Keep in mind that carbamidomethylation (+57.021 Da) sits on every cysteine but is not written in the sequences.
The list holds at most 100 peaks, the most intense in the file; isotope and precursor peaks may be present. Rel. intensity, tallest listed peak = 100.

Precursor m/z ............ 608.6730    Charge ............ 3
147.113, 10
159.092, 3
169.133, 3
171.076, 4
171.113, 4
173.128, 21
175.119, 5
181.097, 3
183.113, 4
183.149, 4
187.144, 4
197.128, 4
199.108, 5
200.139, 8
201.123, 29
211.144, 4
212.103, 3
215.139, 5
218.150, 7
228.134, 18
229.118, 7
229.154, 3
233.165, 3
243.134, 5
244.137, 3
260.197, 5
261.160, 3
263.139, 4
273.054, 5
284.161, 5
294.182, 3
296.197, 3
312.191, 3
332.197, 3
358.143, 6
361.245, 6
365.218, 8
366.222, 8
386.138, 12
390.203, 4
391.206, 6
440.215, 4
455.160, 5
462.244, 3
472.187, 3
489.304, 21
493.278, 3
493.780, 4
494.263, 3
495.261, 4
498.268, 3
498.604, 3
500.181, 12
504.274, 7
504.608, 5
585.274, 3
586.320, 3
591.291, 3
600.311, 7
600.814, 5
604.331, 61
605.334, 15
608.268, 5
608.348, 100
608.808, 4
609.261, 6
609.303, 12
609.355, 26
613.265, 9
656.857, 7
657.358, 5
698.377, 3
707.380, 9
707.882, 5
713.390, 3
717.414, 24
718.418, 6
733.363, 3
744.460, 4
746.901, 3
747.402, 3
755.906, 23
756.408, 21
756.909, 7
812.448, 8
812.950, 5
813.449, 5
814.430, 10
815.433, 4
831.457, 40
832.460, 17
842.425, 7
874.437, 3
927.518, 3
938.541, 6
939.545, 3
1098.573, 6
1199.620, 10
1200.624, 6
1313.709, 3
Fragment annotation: y1 at 175.12, y6 at 744.46, y8 at 938.54, y9 at 1098.57, y10 at 1199.62, y10++ at 600.31, y11++ at 656.86, y12++ at 707.38, y13++ at 755.91, y13+++ at 504.27, y14++ at 812.45, b2 at 201.12, y12-H2O++ at 698.38, y13-H2O++ at 746.90, b2-H2O at 183.11, b3-H2O at 296.20, a2 at 173.13, internal-LPT-H2O at 294.18, internal-LPT at 312.19, y13+++ isotope at 504.61, y10++ isotope at 600.81, y11++ isotope at 657.36, y12++ isotope at 707.88, y13-H2O++ isotope at 747.40, y13++ isotope at 756.41, y13++ 2nd isotope at 756.91, y14++ isotope at 812.95, y14++ 2nd isotope at 813.45, y8 isotope at 939.55, y10 isotope at 1200.62
Possible peptides:
#1 TVLPTITCGHTIEILR (0.99)
Mass error: -0.2 ppm
Backbone bonds with an ion: 9 of 15
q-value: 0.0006
From protein: Cystathionine beta-synthase (CBS, P35520)
Protein positions: 424-439
Species: Homo sapiens
Neutral mass: 1822.997 Da
Cleavage: one end was not made by the enzyme
Residues whose order the peaks leave open: T1-V2, G9-H10, T11-L15

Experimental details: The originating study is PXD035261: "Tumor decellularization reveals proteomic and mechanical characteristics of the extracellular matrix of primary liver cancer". In terms of species, the sample is from Homo sapiens. The peptides result from digestion with trypsin. Recorded with HCD fragmentation (instrument: Orbitrap Fusion Lumos).